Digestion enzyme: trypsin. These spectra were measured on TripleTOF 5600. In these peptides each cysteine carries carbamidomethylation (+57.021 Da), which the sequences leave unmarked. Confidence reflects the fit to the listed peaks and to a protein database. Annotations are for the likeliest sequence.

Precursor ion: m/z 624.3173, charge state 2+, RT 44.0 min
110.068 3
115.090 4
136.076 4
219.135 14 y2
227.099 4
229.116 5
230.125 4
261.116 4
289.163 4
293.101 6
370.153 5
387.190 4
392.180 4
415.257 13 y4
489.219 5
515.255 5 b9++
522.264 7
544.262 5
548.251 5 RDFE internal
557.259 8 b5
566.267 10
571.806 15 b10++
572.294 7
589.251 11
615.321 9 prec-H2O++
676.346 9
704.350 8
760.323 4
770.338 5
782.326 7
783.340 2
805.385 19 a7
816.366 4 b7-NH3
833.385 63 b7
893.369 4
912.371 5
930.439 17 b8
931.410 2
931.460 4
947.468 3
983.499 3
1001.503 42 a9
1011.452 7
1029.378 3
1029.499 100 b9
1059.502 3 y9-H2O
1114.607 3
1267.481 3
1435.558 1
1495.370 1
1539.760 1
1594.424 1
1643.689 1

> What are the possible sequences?
GIDRDFEPVLS - 98%

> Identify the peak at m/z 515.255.
The ion observed at m/z 515.255 is b9++. It represents the first 9 residues (GIDRDFEPV), charge 2+.